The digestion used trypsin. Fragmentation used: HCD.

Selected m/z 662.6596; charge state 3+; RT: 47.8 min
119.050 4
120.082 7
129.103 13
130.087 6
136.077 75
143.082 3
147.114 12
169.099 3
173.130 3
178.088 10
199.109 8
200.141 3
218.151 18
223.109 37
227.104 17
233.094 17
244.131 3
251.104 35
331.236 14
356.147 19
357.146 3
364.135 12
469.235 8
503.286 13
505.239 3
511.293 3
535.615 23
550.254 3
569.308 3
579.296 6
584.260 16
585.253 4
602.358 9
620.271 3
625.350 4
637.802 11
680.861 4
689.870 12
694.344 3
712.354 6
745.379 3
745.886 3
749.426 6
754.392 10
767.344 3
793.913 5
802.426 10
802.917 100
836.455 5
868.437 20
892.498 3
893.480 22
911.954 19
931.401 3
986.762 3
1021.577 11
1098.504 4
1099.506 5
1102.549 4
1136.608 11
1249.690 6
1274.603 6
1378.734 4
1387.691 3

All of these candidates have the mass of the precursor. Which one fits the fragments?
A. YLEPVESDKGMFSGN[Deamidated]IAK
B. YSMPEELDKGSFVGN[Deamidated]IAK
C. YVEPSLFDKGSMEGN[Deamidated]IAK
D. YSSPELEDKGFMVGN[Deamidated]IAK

Option B. Counting the matched b and y ions gives 6 for A, 20 for B, 5 for C and 8 for D.

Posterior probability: 99%
Explained peaks:
Imm-F: 120.082
y1-H2O+: 129.103
y1-NH3+: 130.087
Imm-Y: 136.077
y1+: 147.114
PE-CO internal: 199.109
y2-H2O+: 200.141
y2+: 218.151
a2+: 223.109
PE internal: 227.104
b2-H2O+: 233.094
DK internal: 244.131
b2+: 251.104
y3+: 331.236
PEE internal: 356.147
b3-H2O+: 364.135
PEEL internal: 469.235
y5+: 503.286
y10++: 511.293
y15+++: 535.615
y16+++: 579.296
PEELD internal: 584.260
y6+: 602.358
y12++: 625.350
y13-H2O++: 680.861
y13++: 689.870
PEELDK internal: 712.354
y14-H2O++: 745.379
y14-NH3++: 745.886
y7+: 749.426
y14++: 754.392
y15-H2O++: 793.913
y15++: 802.917
y8+: 836.455
y16++: 868.437
y9+: 893.480
y17++: 911.954
y10+: 1021.577
y11+: 1136.608
y12+: 1249.690
y13+: 1378.734